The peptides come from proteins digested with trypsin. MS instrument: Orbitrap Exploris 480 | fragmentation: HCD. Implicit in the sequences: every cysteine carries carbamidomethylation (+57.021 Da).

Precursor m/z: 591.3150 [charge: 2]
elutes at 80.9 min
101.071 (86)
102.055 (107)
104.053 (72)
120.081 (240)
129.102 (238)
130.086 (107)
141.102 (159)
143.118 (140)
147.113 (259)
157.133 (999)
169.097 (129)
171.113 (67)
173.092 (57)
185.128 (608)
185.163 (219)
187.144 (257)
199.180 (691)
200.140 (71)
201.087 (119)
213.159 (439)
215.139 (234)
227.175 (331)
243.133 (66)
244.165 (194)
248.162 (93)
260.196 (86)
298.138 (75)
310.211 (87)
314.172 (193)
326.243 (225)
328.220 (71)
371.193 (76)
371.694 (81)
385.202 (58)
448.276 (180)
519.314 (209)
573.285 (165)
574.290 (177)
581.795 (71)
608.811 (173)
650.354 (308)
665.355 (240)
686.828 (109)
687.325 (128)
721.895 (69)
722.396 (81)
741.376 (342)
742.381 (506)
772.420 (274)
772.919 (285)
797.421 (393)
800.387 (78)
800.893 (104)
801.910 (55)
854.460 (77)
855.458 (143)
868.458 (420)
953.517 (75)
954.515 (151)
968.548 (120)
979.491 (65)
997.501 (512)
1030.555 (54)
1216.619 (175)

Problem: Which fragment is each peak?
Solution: Imm-E 102.055 | Imm-M 104.053 | Imm-F 120.081 | y1-H2O 129.102 | y1-NH3 130.086 | y1 147.113 | a2 157.133 | b2 185.128 | y2 248.162 | b3 314.172 | y4 448.276 | y5 519.314 | y6 650.354 | y7 797.421 | y8 868.458 | y9-H2O 979.491 | y9 997.501

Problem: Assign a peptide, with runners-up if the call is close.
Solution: ALEAFMASITK
Estimated probability: 99%
Probably mixed in: VLILPAPAEEK, charge 2, m/z 590.35; its peaks: b2 213.159 | b3 326.243 | y5 573.285 | y7 741.376 | y8 854.460